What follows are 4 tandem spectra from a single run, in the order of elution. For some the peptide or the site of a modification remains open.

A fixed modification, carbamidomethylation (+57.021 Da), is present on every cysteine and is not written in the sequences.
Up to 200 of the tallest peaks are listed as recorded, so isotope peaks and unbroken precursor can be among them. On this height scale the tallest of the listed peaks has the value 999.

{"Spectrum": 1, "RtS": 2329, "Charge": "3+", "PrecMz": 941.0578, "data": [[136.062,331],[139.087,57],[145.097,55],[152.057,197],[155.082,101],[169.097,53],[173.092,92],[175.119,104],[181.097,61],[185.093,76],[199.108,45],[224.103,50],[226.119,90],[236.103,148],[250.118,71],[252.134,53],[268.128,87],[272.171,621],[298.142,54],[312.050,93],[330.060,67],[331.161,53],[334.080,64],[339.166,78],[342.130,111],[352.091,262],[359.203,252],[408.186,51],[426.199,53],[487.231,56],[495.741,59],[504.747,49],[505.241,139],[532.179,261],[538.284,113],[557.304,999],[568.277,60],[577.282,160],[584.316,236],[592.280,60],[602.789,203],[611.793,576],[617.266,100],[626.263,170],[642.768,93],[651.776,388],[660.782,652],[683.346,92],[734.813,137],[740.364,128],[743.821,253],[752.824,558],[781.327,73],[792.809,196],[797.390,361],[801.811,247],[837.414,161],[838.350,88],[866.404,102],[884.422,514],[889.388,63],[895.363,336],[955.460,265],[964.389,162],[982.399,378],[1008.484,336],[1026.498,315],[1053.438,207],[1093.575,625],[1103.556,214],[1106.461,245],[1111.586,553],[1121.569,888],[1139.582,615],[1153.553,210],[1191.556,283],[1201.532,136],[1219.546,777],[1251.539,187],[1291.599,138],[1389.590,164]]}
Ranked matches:
1) ATASPRPS[+79.9663]SGNIPSS[+79.9663]PTASGGGS[+79.9663]PTSPR - 90%
Theoretical neutral mass: 2820.1518 Da; Species: Homo sapiens
Peak identities: 175.119 -> y1, 272.171 -> y2, 359.203 -> y3, 557.304 -> y5, 781.327 -> y7, 838.350 -> y8, 895.363 -> y9, 982.399 -> y10, 1053.438 -> y11, 1251.539 -> y13, 801.811 -> y16 2+, 173.092 -> b2, 331.161 -> b4, 584.316 -> b6, 1106.461 -> b11, 1219.546 -> b12, 683.346 -> y7-H3PO4, 740.364 -> y8-H3PO4, 797.390 -> y9-H3PO4, 884.422 -> y10-H3PO4, 964.389 -> y10-H2O, 955.460 -> y11-H3PO4, 1153.553 -> y13-H3PO4, 577.282 -> y13-H3PO4 2+, 617.266 -> y13-H2O 2+, 660.782 -> y14-H3PO4 2+, 752.824 -> y16-H3PO4 2+, 792.809 -> y16-H2O 2+, 155.082 -> b2-H2O, 226.119 -> b3-H2O, 837.414 -> b9-H3PO4, 1008.484 -> b11-H3PO4, 504.747 -> b11-H3PO4 2+, 1121.569 -> b12-H3PO4, 1201.532 -> b12-H2O, 145.097 -> a2, 1191.556 -> a12, 181.097 -> internal PT-H2O, 185.093 -> internal SP, 199.108 -> internal PT, 334.080 -> internal PS[+79.9663]S-H2O, 352.091 -> internal PS[+79.9663]S

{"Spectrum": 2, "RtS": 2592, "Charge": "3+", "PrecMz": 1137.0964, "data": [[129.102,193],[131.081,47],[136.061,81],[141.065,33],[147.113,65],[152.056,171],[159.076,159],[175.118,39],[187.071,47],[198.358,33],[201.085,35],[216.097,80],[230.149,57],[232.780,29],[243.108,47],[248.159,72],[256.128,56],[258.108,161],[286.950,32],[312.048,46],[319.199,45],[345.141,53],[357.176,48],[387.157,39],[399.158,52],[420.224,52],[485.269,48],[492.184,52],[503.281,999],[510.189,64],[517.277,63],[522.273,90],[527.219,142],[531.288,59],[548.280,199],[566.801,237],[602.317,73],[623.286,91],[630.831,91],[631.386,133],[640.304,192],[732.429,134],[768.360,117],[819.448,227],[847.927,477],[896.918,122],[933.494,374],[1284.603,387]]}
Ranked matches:
1) GTGS[+79.9663]GGQLQDLDCSS[+79.9663]S[+79.9663]DDEGAAQNSTKPSATK - 30%
2) GTGS[+79.9663]GGQLQDLDCS[+79.9663]SS[+79.9663]DDEGAAQNSTKPSATK - 30%
3) GTGS[+79.9663]GGQLQDLDCS[+79.9663]S[+79.9663]SDDEGAAQNSTKPSATK - 25%
The doubt is over which residue is modified.
Species: Homo sapiens
Peak identities under the best match: 147.113 -> y1, 248.159 -> y2, 319.199 -> y3, 503.281 -> y5, 631.386 -> y6, 732.429 -> y7, 819.448 -> y8, 933.494 -> y9, 531.288 -> y10 2+, 566.801 -> y11 2+, 602.317 -> y12 2+, 630.831 -> y13 2+, 159.076 -> b2, 216.097 -> b3, 129.102 -> y1-H2O, 230.149 -> y2-H2O, 485.269 -> y5-H2O, 522.273 -> y10-H2O 2+, 141.065 -> b2-H2O, 399.158 -> b6-H3PO4, 527.219 -> b7-H3PO4, 640.304 -> b8-H3PO4, 768.360 -> b9-H3PO4, 131.081 -> a2, 187.071 -> internal EG, 243.108 -> internal QN, 256.128 -> internal PSA, 258.108 -> internal EGA, 357.176 -> internal LQD

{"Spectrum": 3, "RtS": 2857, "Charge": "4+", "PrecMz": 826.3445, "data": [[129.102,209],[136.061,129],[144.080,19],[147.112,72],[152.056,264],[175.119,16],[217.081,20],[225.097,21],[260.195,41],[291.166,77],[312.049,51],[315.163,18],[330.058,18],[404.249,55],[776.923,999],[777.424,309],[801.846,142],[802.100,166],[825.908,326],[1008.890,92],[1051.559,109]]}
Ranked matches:
1) KADEESDSQMS[+79.9663]PSHSSTDDHSNWFIIGSK - 25%
2) KADEESDSQMSPS[+79.9663]HSSTDDHSNWFIIGSK - 5%
3) KADEESDSQMSPSHS[+79.9663]STDDHSNWFIIGSK - 5%
4) KADEESDSQMSPSHSS[+79.9663]TDDHSNWFIIGSK - 5%
The doubt is over which residue is modified.
Peak identities under the best match: 147.112 -> y1, 291.166 -> y3, 404.249 -> y4, 1051.559 -> y9, 315.163 -> b3, 129.102 -> y1-H2O, 1008.890 -> b19-H3PO4 2+, 801.846 -> p-H3PO4 4+, 802.100 -> p-H3PO4 4+ iso1

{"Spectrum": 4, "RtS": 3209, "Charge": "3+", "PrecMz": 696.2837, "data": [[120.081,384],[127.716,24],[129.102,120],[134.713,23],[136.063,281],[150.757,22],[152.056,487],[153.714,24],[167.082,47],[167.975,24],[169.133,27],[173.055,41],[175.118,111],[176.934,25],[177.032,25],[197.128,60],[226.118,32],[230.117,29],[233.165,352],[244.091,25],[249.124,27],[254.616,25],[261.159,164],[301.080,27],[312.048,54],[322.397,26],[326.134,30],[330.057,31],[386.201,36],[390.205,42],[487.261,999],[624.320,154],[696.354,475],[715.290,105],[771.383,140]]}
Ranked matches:
1) LFEGLS[+79.9663]DDEDDFHPNTR - 90%
Theoretical neutral mass: 2085.8317 Da; Species: Homo sapiens
Peak identities: 175.118 -> y1, 487.261 -> y4, 624.320 -> y5, 771.383 -> y6, 386.201 -> y6 2+, 261.159 -> b2, 390.205 -> b3, 715.290 -> y12-H3PO4 2+, 233.165 -> a2, 120.081 -> imm F

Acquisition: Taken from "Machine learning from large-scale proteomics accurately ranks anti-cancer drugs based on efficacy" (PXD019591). The sample was obtained from Homo sapiens. Recorded for this sample: material: cancer cell line. For digestion, trypsin was used. Instrument | Q Exactive Plus.